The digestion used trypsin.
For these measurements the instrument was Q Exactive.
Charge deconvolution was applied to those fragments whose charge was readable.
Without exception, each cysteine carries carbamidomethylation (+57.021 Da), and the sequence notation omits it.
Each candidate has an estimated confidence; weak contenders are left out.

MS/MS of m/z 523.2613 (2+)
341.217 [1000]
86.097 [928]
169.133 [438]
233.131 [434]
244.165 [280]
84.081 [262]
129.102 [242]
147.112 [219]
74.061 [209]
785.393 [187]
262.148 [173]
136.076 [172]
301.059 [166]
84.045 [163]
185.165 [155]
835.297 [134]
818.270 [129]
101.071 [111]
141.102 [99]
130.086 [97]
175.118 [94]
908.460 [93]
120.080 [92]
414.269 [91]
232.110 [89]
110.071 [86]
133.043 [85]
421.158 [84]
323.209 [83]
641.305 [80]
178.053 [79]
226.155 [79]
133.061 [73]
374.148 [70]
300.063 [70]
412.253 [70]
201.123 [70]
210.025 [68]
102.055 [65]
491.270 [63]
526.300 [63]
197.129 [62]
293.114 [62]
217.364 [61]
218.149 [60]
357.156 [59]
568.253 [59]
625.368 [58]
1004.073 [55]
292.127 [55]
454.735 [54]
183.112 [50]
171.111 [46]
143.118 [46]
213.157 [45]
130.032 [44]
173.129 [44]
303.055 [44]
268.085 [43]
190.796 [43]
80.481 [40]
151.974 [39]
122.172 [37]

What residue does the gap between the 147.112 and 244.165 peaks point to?
Peak-to-peak difference 97.053; matches proline (P), residue mass 97.053.

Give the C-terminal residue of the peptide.
Lysine (K).

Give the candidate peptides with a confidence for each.
  M(ox)LCVNAPPK	almost certain, 99%

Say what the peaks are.
m/z 84.081: K-NH3 immonium
m/z 86.097: L/I immonium
m/z 129.102: y1-H2O
m/z 130.086: y1-NH3
m/z 133.043: C(cam) immonium
m/z 147.112: y1
m/z 197.129: b2-CH4SO
m/z 226.155: y2-H2O
m/z 233.131: a2
m/z 244.165: y2
m/z 323.209: y3-H2O
m/z 341.217: y3
m/z 357.156: b3-CH4SO
m/z 374.148: CVN internal
m/z 412.253: y4
m/z 421.158: b3
m/z 526.300: y5
m/z 625.368: y6
m/z 641.305: b6-CH4SO
m/z 785.393: y7

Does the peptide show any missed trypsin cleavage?
None.

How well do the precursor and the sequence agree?
By calculation the m/z is 523.2621, which means an error of -1.5 ppm.